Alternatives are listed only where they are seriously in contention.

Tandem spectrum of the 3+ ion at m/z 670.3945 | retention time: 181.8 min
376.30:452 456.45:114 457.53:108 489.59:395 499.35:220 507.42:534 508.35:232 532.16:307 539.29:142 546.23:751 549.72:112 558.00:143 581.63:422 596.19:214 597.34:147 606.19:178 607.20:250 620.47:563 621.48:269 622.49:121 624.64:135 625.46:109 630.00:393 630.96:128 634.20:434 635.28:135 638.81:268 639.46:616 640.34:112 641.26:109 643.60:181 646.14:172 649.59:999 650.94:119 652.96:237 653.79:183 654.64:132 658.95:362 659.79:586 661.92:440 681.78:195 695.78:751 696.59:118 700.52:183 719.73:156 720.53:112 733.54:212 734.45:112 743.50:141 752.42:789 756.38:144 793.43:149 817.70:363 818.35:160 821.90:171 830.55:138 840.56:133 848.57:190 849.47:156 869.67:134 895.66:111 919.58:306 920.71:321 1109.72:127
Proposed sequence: [+229.1629]-GLVPPM[+15.9949]HLADILMK[+229.1629] (prob. 0.99)
Modifications: a TMT 6/10/11-plex tag on the N-terminus, oxidation on M6 and a TMT 6/10/11-plex tag on K14; Chemical formula: C86[13C]8H159N19[15N]2O22S2; Precursor mass error: -0.1 ppm; Share of listed intensity explained: 46%; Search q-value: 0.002
Matched peaks:
376.30	y1
489.59	b7 2+
499.35	b3
507.42	y2
508.35	y2 isotope
546.23	b8 2+
581.63	b9 2+
620.47	y3
621.48	y3 isotope
630.00	b10-H2O 2+
638.81	b10 2+
658.95	y9 2+
695.78	b11 2+
733.54	y4
734.45	y4 isotope
752.42	b12 2+
817.70	b13 2+
830.55	y5-H2O
840.56	b6
848.57	y5
919.58	y6

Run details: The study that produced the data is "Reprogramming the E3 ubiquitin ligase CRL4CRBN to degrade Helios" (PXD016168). Organism of origin: Homo sapiens. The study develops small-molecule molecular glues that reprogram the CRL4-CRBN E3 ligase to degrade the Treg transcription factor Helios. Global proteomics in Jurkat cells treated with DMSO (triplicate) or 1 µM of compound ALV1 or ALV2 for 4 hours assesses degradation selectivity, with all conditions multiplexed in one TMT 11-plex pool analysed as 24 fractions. Sample details: run type: fraction series; strain: Jurkat; material: cells; health: T-cell acute lymphoblastic leukemia cell line; time: 4 hours; tmt channels: vehicle (DMSO) x3, ALV1 1 µM, ALV2 1 µM; fraction: 14. Proteins were digested with trypsin. The measurements used Orbitrap Fusion Lumos as the mass spectrometer and CID for fragmentation. Expect fragment mass errors of up to 0.5 m/z.